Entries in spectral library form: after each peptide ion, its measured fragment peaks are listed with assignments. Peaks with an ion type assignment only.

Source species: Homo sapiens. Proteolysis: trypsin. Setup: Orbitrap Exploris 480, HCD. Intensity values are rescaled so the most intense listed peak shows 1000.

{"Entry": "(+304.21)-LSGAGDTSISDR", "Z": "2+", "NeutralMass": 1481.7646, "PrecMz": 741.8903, "peaks": [[112.087,123,"immonium R-NH3"],[158.092,111,"y1-NH3"],[175.119,1000,"y1"],[273.120,58,"y2-NH3"],[290.146,50,"y2"],[305.215,293,"intact tag"],[360.152,72,"y3-NH3"],[377.178,98,"y3"],[390.304,137,"a1"],[418.298,138,"b1"],[505.330,54,"b2"],[544.341,144,"b3-H2O"],[562.351,48,"b3"],[577.295,79,"y5"],[633.389,82,"b4"],[660.332,50,"y6-H2O"],[678.342,754,"y6"],[776.344,41,"y7-NH3"],[805.437,124,"b6"],[975.504,59,"b8-H2O"],[978.450,92,"y10"],[993.516,55,"b8"],[1065.482,213,"y11"]]}
Posterior probability: 99%

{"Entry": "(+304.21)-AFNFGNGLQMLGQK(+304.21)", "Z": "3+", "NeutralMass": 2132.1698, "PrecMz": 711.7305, "peaks": [[120.081,1000,"immonium F"],[281.680,48,"y2-NH3 2+"],[305.214,395,"intact tag"],[376.252,213,"b1"],[451.320,837,"y1"],[523.320,118,"b2"],[562.351,76,"y2-NH3"],[579.380,96,"y2"],[619.374,49,"y3-NH3"],[636.400,536,"y3"],[637.363,400,"b3"],[749.485,139,"y4"],[756.438,57,"a4"],[784.431,168,"b4"],[841.453,147,"b5"],[880.525,68,"y5"],[955.495,118,"b6"],[1012.517,243,"b7"],[1097.609,55,"a8"],[1125.601,65,"b8"]]}
Posterior probability: 99%